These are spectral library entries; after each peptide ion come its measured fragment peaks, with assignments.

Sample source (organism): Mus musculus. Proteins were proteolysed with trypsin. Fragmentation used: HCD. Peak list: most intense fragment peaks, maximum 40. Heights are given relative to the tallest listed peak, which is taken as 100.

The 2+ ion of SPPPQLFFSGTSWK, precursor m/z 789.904
110.072 8
120.081 20 imm. F
126.055 6
129.102 19 y1-H2O
130.086 10 y1-NH3
136.076 13
147.113 14 y1
157.097 100 a2
159.092 24 imm. W
169.097 6
173.129 5
175.119 9
185.092 52 b2
195.113 9 PP internal
226.119 16 PQ internal
230.114 4
264.135 12 b3-H2O
282.146 14 b3
323.172 9 PPQ internal
333.193 9 y2
339.203 7 PQL internal
420.225 8 y3
436.256 7 PPQL internal
578.294 5 y5
583.324 7 PPQLF internal
649.334 11 y11++
665.326 12 y6
697.859 51 y12++
730.393 5 PPQLFF internal
746.386 7 y13++
812.394 15 y7
959.462 19 y8
1044.517 5
1062.524 5
1072.547 15 y9
1183.576 5 y10-NH3
1200.611 6 y10
1297.661 28 y11
1376.715 5
1394.714 48 y12
Chance of being right: 0.99

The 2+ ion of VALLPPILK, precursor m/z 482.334
70.066 15 imm. P
72.082 79 imm. V
84.082 4 imm. K-NH3
86.097 97 imm. L/I
110.072 6
120.081 25
129.102 5 y1-H2O
130.086 2 y1-NH3
143.118 44 a2
145.098 4
147.113 8 y1
157.134 5 AL-CO internal
159.092 6
170.060 2
171.113 56 b2
175.119 3
183.149 5 LP-CO internal
185.129 7 AL internal
195.113 2 PP internal
199.181 23 LL-CO internal
211.145 6 LP internal
227.175 8 LL internal
233.164 5
239.175 11
244.166 6
260.197 6 y2
284.197 36 b3
308.197 17 LPP internal
393.287 5
421.281 16 LLPP internal
439.292 12
470.334 14 y4
532.327 3
534.364 4
549.376 8
567.387 100 y5
680.470 11 y6
792.483 2
793.557 7 y7
864.591 5 y8
Chance of being right: 0.99

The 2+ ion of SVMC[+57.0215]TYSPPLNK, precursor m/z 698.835
104.053 38 imm. M
115.087 32
129.103 15 y1-H2O
133.043 11 imm. C(cam)
136.076 13 imm. Y
143.082 65
147.113 11 y1
149.074 19
159.113 72 a2
169.097 24 b2-H2O
175.119 11
187.108 53 b2
214.119 74
240.134 17
257.161 14
261.156 17 y2
285.156 34
292.078 18 MC[+57.0215] internal
311.171 13
356.193 13
440.251 15
451.245 10 y8-H2O++
471.293 15 y4
479.203 10
551.322 11 y5-NH3
568.346 100 y5
578.272 10
614.315 10
655.378 31 y6
683.373 11
776.408 76
818.441 16 y7
833.920 30
869.442 43
904.959 40
919.488 24 y8
940.478 19
1079.521 12 y9
1209.641 15
1210.612 13
Chance of being right: 0.99